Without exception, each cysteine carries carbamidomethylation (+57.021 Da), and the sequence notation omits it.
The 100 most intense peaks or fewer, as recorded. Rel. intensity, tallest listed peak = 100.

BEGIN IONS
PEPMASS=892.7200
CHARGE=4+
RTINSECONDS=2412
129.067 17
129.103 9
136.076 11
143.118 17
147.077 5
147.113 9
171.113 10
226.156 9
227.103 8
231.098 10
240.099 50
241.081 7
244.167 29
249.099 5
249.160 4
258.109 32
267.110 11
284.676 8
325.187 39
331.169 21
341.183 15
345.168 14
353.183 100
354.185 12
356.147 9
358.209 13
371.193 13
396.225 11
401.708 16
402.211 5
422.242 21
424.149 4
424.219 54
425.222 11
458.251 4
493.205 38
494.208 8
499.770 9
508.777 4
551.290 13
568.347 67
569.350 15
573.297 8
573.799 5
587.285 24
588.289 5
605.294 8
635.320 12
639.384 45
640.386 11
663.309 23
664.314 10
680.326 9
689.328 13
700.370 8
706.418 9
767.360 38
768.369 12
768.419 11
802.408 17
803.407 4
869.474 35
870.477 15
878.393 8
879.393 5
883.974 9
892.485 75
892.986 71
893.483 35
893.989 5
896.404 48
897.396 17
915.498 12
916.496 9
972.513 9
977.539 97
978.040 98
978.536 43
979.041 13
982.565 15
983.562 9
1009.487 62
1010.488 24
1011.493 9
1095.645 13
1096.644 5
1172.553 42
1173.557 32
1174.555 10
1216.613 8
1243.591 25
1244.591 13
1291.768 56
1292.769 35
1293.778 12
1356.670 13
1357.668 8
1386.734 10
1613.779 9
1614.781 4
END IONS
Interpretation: KIWHHSFYNELRVAPEEHPTLLTEAPLNPK picked at isotope +1
Conf.: likely, 75%
Alternative assignments: KIWHHSFYN[Deamidated]ELRVAPEEHPTLLTEAPLNPK - long shot, 15%
Deamidation and a 13C precursor both add about 1 Da.
Measured neutral mass: 3566.851 Da (M+1 peak)
Identified fragments (top candidate):
147.113: y1
244.167: y2
358.209: y3
568.347: y5
284.676: y5 2+
639.384: y6
768.419: y7
869.474: y8
982.565: y9
1095.645: y10
129.103: y1-H2O
226.156: y2-H2O
341.183: y3-NH3
663.309: b10-NH3 2+
325.187: internal PLN
356.147: internal PEE
396.225: internal APLN
422.242: internal PLNP
493.205: internal PEEH
136.076: Y immonium
494.208: internal PEEH 13C
569.350: y5 13C
640.386: y6 13C
870.477: y8 13C
983.562: y9 13C
1096.644: y10 13C

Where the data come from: Material from Homo sapiens was analysed. Note that fragmentation was by HCD.